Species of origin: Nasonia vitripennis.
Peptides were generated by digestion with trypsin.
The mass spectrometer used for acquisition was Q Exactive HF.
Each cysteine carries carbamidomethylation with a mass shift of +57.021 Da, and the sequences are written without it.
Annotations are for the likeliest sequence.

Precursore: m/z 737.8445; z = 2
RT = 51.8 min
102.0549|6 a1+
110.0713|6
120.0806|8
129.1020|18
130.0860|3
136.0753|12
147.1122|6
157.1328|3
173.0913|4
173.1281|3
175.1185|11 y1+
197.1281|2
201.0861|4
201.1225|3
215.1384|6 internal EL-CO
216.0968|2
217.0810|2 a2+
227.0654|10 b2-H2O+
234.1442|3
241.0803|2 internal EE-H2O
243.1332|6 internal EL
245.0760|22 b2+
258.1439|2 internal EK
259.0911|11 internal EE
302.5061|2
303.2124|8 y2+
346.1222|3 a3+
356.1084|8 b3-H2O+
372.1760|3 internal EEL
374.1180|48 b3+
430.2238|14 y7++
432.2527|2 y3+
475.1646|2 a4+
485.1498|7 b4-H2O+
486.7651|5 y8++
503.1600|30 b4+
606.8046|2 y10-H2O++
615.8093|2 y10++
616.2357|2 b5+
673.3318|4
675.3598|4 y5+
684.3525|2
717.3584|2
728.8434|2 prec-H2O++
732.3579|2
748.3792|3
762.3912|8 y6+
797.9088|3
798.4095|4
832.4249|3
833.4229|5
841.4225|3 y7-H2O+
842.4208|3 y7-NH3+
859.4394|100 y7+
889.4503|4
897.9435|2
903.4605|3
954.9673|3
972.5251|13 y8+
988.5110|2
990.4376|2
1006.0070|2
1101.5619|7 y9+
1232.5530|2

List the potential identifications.
[Acetyl]-SDEELPSGWEKR
Estimated confidence: almost certain